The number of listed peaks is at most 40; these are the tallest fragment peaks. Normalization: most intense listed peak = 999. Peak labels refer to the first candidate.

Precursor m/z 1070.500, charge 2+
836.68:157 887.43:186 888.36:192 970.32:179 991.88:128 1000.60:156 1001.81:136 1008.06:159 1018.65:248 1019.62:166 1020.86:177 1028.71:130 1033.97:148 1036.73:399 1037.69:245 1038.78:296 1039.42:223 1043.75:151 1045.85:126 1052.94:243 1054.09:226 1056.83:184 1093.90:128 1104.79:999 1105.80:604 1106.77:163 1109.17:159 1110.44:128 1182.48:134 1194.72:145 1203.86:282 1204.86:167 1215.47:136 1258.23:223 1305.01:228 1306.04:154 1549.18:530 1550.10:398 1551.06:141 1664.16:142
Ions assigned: 1104.79: y10 | 1203.86: y11 | 1305.01: y12 | 1549.18: y14 | 1664.16: y15 | 970.32: y18 2+ | 836.68: b8 | 1036.73: b10 | 1037.69: b10 M+1 | 1105.80: y10 M+1 | 1204.86: y11 M+1 | 1306.04: y12 M+1 | 1550.10: y14 M+1
Ranked matches: {"SNTSSDPFTVGDEEDVSLLK": 0.90}
Chemical formula: C90H142N22O38 | Bonds covered: 6 of 19 | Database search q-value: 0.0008 | From protein: Sugar phosphate transporter domain-containing protein (SELMODRAFT_178861, D8RFA2) | Position in protein: 314-333 | Neutral mass: 2138.985 Da | Order not shown by the fragments: S1-N2, T3-S5, P7-F8, G11-K20

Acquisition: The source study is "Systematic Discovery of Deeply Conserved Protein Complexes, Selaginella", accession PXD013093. The specimen is from Selaginella moellendorffii. Conditions of this sample: run type: fraction series; material: green tissue; extract: native protein extract, size exclusion chromatography; fraction: SEC fraction 04. Proteolysis was carried out with trypsin. Instrument for these spectra: Orbitrap Fusion Lumos. MS2 resolution: low (0.5 m/z tolerance).